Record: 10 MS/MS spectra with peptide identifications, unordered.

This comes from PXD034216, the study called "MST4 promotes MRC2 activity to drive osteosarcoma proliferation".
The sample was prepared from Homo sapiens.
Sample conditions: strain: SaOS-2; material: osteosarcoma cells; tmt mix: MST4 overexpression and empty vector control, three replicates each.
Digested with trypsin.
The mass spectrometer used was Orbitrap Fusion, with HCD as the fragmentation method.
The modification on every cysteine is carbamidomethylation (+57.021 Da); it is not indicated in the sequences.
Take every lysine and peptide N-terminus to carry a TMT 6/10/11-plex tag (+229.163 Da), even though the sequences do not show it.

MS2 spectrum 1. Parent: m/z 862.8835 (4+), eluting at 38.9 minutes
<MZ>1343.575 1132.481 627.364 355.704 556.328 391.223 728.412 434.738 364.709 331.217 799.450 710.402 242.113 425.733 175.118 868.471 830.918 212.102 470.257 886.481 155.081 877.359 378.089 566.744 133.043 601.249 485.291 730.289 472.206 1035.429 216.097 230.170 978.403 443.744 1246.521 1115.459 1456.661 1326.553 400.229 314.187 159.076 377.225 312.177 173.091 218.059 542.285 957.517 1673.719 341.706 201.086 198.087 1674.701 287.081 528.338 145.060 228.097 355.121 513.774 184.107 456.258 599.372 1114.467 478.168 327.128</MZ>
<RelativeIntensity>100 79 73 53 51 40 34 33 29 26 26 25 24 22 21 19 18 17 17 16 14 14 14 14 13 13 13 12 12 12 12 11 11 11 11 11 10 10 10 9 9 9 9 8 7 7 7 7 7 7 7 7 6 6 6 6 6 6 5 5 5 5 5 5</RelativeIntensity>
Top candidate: TPGAATASASGAAEDGACGCLPNPGTFEECHR
Assignment confidence: high, 99%
Elemental formula: C137[13C]4H219N42[15N]O52S3
Monoisotopic mass: 3447.5081 Da
Protein: Mitochondrial import receptor subunit TOM40 homolog (TOMM40, O96008)
Taxon: Homo sapiens
Neutral mass: 3447.505 Da
Assigned peaks:
imm C(cam): 133.04
internal-SG: 145.06
internal-PG: 155.08
internal-AS: 159.08
internal-AT: 173.09
y1: 175.12
internal-PN-CO: 184.11
internal-ASG-H2O: 198.09
y4³⁺: 201.09
internal-PN: 212.10
internal-ASG: 216.10
internal-CG: 218.06
y3-NH3²⁺: 228.10
intact tag: 230.17
y2: 312.18
b1: 331.22
internal-CGC: 378.09
y3: 472.21
b3: 485.29
b4: 556.33
y9²⁺: 566.74
a5: 599.37
y4: 601.25
b5: 627.36
b6-H2O: 710.40
b6: 728.41
y5: 730.29
b7: 799.45
b8-H2O: 868.47
y6: 877.36
b8: 886.48
b9: 957.52
y7: 978.40
y8: 1035.43
y9-H2O: 1114.47
y9-NH3: 1115.46
y9: 1132.48
y10: 1246.52
y11-NH3: 1326.55
y11: 1343.58
y12: 1456.66
y14: 1673.72

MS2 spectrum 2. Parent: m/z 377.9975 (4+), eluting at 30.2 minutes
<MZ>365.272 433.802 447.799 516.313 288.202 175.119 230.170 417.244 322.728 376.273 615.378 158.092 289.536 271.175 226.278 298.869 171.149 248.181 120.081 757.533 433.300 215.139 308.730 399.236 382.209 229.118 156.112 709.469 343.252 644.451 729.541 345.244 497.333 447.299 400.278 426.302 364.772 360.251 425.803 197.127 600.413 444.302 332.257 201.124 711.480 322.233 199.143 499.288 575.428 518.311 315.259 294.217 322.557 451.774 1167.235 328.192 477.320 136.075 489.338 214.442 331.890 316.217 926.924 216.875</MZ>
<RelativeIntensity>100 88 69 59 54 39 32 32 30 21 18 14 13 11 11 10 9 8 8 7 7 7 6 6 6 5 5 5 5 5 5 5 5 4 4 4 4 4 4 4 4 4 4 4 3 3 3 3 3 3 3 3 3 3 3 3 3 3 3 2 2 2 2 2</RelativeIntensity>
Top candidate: KGLHVVEIR
Assignment confidence: high, 99%
Elemental formula: C63[13C]8H123N17[15N]2O16
Monoisotopic mass: 1507.9604 Da
Protein: Small ribosomal subunit protein uS5m (MRPS5, P82675)
Taxon: Homo sapiens
Neutral mass: 1507.961 Da
Assigned peaks:
y1-NH3: 158.09
internal-VV-CO: 171.15
y1: 175.12
internal-VV: 199.14
internal-VE-CO: 201.12
internal-VE: 229.12
intact tag: 230.17
y2-NH3: 271.18
y2: 288.20
b1²⁺: 294.22
b4³⁺: 298.87
b2²⁺: 322.73
b5³⁺: 331.89
y3-H2O: 399.24
y3: 417.24
b4²⁺: 447.80
b5²⁺: 497.33
y4-NH3: 499.29
y4: 516.31
y5: 615.38
b2: 644.45
a3: 729.54
b3: 757.53

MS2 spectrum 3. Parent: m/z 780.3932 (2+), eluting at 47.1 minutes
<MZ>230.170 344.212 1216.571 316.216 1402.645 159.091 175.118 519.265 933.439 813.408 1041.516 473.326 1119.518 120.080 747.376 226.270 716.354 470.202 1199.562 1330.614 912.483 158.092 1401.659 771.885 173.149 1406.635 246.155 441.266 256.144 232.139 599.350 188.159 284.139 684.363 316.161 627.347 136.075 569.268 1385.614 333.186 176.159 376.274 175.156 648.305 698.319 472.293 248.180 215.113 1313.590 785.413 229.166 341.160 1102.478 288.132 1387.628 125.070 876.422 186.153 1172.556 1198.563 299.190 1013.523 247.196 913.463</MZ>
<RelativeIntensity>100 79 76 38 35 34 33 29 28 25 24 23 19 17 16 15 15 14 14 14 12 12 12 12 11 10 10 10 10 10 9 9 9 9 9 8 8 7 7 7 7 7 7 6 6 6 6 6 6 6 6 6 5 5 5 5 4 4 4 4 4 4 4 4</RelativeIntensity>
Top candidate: NPWGEVEWTGR
Assignment confidence: high, 99%
Elemental formula: C68[13C]4H103N18[15N]O20
Monoisotopic mass: 1558.7731 Da
Protein: Calpain-2 catalytic subunit (CAPN2, P17655)
Taxon: Homo sapiens
Neutral mass: 1558.772 Da
Assigned peaks:
y1-NH3: 158.09
imm W: 159.09
y1: 175.12
y2-NH3: 215.11
intact tag: 230.17
y2: 232.14
internal-PW-CO: 256.14
internal-PW: 284.14
internal-WT: 288.13
y3-NH3: 316.16
a1: 316.22
y3: 333.19
internal-PWG: 341.16
b1: 344.21
b2: 441.27
internal-PWGE: 470.20
y4: 519.27
internal-PWGEV: 569.27
a3: 599.35
b3: 627.35
y5: 648.31
b4: 684.36
y6: 747.38
precursor-NH3²⁺: 771.89
a5: 785.41
b5: 813.41
y7: 876.42
b6: 912.48
y8: 933.44
a7: 1013.52
b7: 1041.52
y9: 1119.52
y10-H2O: 1198.56
y10: 1216.57

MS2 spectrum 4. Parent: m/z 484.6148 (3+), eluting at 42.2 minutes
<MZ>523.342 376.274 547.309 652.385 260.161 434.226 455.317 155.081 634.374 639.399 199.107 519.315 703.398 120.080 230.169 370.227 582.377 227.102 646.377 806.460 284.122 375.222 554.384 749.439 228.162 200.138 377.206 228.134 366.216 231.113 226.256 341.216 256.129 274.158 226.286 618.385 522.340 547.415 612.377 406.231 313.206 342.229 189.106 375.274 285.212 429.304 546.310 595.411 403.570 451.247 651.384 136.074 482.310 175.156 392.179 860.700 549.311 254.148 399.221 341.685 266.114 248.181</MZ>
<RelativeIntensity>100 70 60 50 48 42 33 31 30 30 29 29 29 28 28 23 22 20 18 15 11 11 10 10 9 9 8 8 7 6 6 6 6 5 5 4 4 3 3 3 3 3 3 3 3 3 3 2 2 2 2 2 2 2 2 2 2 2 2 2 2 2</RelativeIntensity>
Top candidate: M[+15.9949]GIVGPEFK
Assignment confidence: high, 99%
Elemental formula: C61[13C]8H112N12[15N]2O17S
Monoisotopic mass: 1450.8260 Da
Protein: Plectin (PLEC, Q15149)
Taxon: Homo sapiens
Neutral mass: 1450.823 Da
Assigned peaks:
imm F: 120.08
internal-GP: 155.08
internal-PE-CO: 199.11
internal-PE: 227.10
intact tag: 230.17
internal-VGP: 254.15
internal-GPE-H2O: 266.11
internal-GPE: 284.12
y4-H2O²⁺: 366.22
b2-CH4SO: 370.23
y4²⁺: 375.22
y1: 376.27
b1: 377.21
a2: 406.23
b2: 434.23
a3: 519.32
y2: 523.34
b3: 547.31
b4-CH4SO: 582.38
a4: 618.39
y3-H2O: 634.37
b5-CH4SO: 639.40
b4: 646.38
y3: 652.39
b5: 703.40
y4: 749.44
y5: 806.46

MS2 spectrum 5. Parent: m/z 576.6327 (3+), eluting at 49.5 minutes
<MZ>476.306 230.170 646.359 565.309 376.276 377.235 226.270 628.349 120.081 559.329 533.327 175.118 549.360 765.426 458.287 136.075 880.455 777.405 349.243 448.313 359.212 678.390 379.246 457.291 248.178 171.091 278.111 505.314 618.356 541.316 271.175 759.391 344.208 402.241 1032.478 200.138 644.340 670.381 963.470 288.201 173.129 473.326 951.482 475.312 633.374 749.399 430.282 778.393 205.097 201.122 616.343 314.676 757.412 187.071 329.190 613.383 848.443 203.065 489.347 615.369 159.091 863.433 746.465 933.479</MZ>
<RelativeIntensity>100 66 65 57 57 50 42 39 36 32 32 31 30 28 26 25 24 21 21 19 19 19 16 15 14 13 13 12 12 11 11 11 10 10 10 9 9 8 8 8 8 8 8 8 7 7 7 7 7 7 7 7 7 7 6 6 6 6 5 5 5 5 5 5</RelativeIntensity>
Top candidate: EVTSMADSLYNIR
Assignment confidence: high, 99%
Elemental formula: C71[13C]4H123N18[15N]O25S
Monoisotopic mass: 1726.8763 Da
Protein: Calmodulin-regulated spectrin-associated protein 1 (CAMSAP1, Q5T5Y3)
Taxon: Homo sapiens
Neutral mass: 1726.876 Da
Assigned peaks:
imm Y: 136.08
internal-VT-CO: 173.13
y1: 175.12
internal-AD: 187.07
internal-VT: 201.12
internal-DS: 203.07
intact tag: 230.17
y2-NH3: 271.18
internal-YN: 278.11
y2: 288.20
b1: 359.21
y3: 402.24
a2: 430.28
b2: 458.29
b3-H2O: 541.32
b3: 559.33
y4: 565.31
b4-H2O: 628.35
b4: 646.36
y5: 678.39
b5-H2O: 759.39
y6: 765.43
b5: 777.41
b6: 848.44
y7-NH3: 863.43
y7: 880.46
y8-H2O: 933.48
y8: 951.48
b7: 963.47
b8-H2O: 1032.48

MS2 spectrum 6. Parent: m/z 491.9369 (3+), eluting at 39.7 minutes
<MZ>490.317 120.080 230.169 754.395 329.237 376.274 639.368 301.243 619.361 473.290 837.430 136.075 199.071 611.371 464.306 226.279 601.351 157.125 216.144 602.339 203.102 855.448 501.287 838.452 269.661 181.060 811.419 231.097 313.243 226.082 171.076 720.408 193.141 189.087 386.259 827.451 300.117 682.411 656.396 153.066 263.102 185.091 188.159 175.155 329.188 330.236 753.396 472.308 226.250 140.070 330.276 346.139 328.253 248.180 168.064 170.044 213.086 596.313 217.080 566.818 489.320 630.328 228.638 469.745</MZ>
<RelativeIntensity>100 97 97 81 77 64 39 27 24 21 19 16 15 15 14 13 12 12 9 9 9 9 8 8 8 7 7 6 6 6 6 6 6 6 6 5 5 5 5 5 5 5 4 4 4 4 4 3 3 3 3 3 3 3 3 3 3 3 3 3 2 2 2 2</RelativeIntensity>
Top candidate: VYFDTENK
Assignment confidence: high, 99%
Elemental formula: C62[13C]8H106N12[15N]2O20
Monoisotopic mass: 1472.7917 Da
Protein: Elongation factor G, mitochondrial (GFM1, Q96RP9)
Taxon: Homo sapiens
Neutral mass: 1472.789 Da
Assigned peaks:
imm F: 120.08
imm Y: 136.08
internal-DT-CO: 189.09
internal-DT-H2O: 199.07
internal-TE-CO: 203.10
internal-TE-H2O: 213.09
internal-DT: 217.08
intact tag: 230.17
internal-TE: 231.10
internal-FD: 263.10
a1: 301.24
b1: 329.24
y1: 376.27
a2: 464.31
y2-H2O: 472.31
y2-NH3: 473.29
y2: 490.32
y3-H2O: 601.35
a3: 611.37
y3: 619.36
b3: 639.37
y4: 720.41
b4: 754.40
a5: 827.45
b5-H2O: 837.43
b5: 855.45

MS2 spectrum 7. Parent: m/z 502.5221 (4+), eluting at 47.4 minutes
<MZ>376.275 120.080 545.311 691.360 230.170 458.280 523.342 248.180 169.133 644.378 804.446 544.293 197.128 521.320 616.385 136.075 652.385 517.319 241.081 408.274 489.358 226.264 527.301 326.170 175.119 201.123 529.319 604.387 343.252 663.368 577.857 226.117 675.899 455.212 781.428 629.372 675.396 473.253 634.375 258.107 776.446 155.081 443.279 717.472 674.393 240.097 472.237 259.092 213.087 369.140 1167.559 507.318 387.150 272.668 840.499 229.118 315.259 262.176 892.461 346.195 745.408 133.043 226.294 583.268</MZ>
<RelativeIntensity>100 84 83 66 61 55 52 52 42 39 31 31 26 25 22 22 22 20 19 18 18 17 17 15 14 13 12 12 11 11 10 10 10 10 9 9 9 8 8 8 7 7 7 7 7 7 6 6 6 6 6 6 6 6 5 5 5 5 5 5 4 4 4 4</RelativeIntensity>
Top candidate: LDSVPVEEQEEFK
Assignment confidence: high, 99%
Elemental formula: C84[13C]8H145N17[15N]2O30
Monoisotopic mass: 2006.0614 Da
Protein: Kinetochore protein Nuf2 (NUF2, Q9BZD4)
Taxon: Homo sapiens
Neutral mass: 2006.059 Da
Assigned peaks:
imm F: 120.08
internal-VP-CO: 169.13
internal-VP: 197.13
internal-VE-CO: 201.12
internal-VE: 229.12
intact tag: 230.17
internal-EQ-H2O: 240.10
internal-EE-H2O: 241.08
internal-EQ: 258.11
internal-EE: 259.09
y2²⁺: 262.18
a1: 315.26
internal-PVE: 326.17
b1: 343.25
internal-EEQ-H2O: 369.14
y1: 376.28
internal-EEQ: 387.15
internal-PVEE: 455.21
b2: 458.28
a3: 517.32
y2: 523.34
b3-H2O: 527.30
b3: 545.31
internal-PVEEQ: 583.27
a4: 616.39
y3-H2O: 634.38
b4: 644.38
y3: 652.39
y4: 781.43
b6: 840.50
y5-NH3: 892.46
y7: 1167.56

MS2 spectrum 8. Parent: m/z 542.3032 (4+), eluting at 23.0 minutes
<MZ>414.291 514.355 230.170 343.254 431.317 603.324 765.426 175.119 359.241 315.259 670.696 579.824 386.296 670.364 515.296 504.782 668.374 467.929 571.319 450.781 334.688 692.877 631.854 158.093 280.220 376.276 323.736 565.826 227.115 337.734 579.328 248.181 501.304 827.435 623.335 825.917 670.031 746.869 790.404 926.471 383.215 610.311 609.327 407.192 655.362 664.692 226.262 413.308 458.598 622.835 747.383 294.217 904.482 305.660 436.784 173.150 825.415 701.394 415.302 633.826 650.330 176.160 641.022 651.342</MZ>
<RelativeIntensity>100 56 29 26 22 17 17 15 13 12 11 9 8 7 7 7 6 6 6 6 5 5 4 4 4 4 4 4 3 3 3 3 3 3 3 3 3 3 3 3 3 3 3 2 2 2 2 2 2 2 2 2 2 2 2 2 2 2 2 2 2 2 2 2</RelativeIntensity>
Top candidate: KSPEEESRPPPDLAR
Assignment confidence: high, 99%
Elemental formula: C88[13C]8H158N24[15N]2O30
Monoisotopic mass: 2165.1846 Da
Protein: RNA polymerase II-associated protein 1 (RPAP1, Q9BWH6)
Taxon: Homo sapiens
Neutral mass: 2165.184 Da
Assigned peaks:
y1-NH3: 158.09
y1: 175.12
intact tag: 230.17
b1²⁺: 294.22
y6²⁺: 334.69
b2²⁺: 337.73
y3: 359.24
y7²⁺: 383.22
internal-PPPD: 407.19
b4²⁺: 450.78
b8³⁺: 467.93
y9²⁺: 504.78
b5²⁺: 515.30
y5: 571.32
b6²⁺: 579.82
b12³⁺: 603.32
b7²⁺: 623.34
y11²⁺: 633.83
b13³⁺: 641.02
y6-NH3: 651.34
b14³⁺: 664.69
y6: 668.37
b8-NH3²⁺: 692.88
b8²⁺: 701.39
y13²⁺: 746.87
y7: 765.43
b12²⁺: 904.48

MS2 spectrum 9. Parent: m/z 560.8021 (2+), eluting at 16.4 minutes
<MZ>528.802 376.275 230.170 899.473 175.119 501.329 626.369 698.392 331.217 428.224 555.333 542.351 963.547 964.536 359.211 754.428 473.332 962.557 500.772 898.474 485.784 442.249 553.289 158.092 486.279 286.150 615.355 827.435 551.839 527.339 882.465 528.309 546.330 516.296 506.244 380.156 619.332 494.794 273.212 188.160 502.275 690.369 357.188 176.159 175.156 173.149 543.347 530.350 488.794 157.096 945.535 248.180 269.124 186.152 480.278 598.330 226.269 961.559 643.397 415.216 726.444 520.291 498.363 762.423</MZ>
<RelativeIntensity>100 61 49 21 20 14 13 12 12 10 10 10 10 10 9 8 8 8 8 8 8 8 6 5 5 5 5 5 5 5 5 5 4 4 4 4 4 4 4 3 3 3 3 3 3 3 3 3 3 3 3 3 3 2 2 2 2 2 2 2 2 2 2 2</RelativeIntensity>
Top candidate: EM[+15.9949]IAQQR
Assignment confidence: fairly high, 90%
Elemental formula: C43[13C]4H82N13[15N]O15S
Monoisotopic mass: 1119.5909 Da
Protein: Survival of motor neuron-related-splicing factor 30 (SMNDC1, O75940)
Taxon: Homo sapiens
Neutral mass: 1119.590 Da
Assigned peaks:
y1-NH3: 158.09
y1: 175.12
intact tag: 230.17
y2-NH3: 286.15
a1: 331.22
b1: 359.21
b2-CH4SO: 442.25
y4: 502.28
b2: 506.24
precursor-CH4SO²⁺: 528.80
b3-CH4SO: 555.33
y5-NH3: 598.33
y5: 615.36
b3: 619.33
b4-CH4SO: 626.37
b4: 690.37
y6-CH4SO: 698.39
b5-CH4SO: 754.43

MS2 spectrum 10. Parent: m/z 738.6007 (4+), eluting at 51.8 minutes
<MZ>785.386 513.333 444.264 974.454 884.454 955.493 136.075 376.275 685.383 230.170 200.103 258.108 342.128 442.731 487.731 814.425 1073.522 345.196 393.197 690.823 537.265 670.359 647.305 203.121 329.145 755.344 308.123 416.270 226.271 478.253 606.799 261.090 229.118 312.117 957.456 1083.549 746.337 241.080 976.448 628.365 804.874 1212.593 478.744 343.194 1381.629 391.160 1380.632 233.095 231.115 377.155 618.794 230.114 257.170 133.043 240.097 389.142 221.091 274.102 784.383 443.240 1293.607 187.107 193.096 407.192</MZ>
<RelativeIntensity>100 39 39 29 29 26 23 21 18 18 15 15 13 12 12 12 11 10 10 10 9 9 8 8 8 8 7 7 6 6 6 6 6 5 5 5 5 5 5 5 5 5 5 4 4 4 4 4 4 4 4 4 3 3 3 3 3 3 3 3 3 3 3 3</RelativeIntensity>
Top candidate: DVPEDVAQEMVESGYVCEGDHK
Assignment confidence: high, 99%
Elemental formula: C119[13C]8H197N29[15N]2O45S2
Monoisotopic mass: 2950.3730 Da
Protein: Serine/threonine-protein kinase WNK1 (WNK1, Q9H4A3)
Taxon: Homo sapiens
Neutral mass: 2950.374 Da
Assigned peaks:
imm C(cam): 133.04
imm Y: 136.08
internal-GY-CO: 193.10
internal-AQ: 200.10
internal-MV-CO: 203.12
internal-GY: 221.09
internal-VE: 229.12
internal-QE-CO: 230.11
intact tag: 230.17
internal-MV: 231.12
internal-EM-CO: 233.10
internal-QE-H2O: 240.10
y2²⁺: 257.17
internal-QE: 258.11
internal-EM: 261.09
internal-ESG: 274.10
internal-SGY: 308.12
internal-AQE: 329.15
internal-PED: 342.13
y4²⁺: 343.19
b1: 345.20
y1: 376.28
internal-SGYV: 407.19
a2: 416.27
b2: 444.26
y6²⁺: 487.73
y2: 513.33
y7²⁺: 537.27
y8²⁺: 618.79
y3: 628.37
y9²⁺: 647.31
b4: 670.36
y4: 685.38
y10²⁺: 690.82
y11-H2O²⁺: 746.34
y11²⁺: 755.34
b5: 785.39
y12²⁺: 804.87
y5: 814.43
b6: 884.45
b7: 955.49
y6: 974.45
y7: 1073.52
b8: 1083.55
b9: 1212.59
y9: 1293.61
y10: 1380.63
y10 M+1: 1381.63